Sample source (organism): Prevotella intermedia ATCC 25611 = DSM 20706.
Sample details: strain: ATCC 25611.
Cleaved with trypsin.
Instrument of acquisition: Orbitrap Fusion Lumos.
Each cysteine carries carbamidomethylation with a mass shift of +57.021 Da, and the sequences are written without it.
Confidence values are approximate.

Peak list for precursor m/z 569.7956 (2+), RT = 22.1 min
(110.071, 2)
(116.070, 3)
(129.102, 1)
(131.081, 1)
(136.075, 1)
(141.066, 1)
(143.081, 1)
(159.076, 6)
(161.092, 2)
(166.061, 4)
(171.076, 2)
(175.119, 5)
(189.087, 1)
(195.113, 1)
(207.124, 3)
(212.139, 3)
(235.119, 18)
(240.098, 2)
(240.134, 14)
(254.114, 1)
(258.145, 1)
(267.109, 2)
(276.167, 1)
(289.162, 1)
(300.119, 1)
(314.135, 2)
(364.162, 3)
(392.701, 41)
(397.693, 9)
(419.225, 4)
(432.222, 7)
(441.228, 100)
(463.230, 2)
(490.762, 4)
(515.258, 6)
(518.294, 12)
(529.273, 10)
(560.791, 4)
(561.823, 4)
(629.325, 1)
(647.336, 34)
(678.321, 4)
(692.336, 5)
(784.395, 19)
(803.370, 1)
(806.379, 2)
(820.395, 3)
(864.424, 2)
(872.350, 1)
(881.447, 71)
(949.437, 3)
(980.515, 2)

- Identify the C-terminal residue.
  Arginine, i.e. R.

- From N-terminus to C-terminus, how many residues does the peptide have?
  Length: 10 residues.

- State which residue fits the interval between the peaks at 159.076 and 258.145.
  gap=99.069; residue=valine (V); residue mass=99.068

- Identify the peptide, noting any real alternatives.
  GTVPHEVE[Methyl]TR
Confidence: 90%

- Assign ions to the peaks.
  441.228 -> y7++ | 881.447 -> y7 | 392.701 -> y6++ | 647.336 -> y5 | 784.395 -> y6 | 235.119 -> PH internal | 240.134 -> b3-H2O | 518.294 -> y4 | 159.076 -> b2 | 175.119 -> y1 | 490.762 -> y8++ | 560.791 -> parent-H2O++ | 419.225 -> y3 | 207.124 -> PH-CO internal | 364.162 -> PHE internal | 864.424 -> y7-NH3 | 110.071 -> imm(H) | 463.230 -> VPHE internal | 980.515 -> y8 | 267.109 -> HE internal | 131.081 -> a2 | 141.066 -> b2-H2O | 629.325 -> y5-H2O | 276.167 -> y2 | 258.145 -> b3

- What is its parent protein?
  Small ribosomal subunit protein uS5 (rpsE, A0A1P8JJQ5), residues 82 to 91.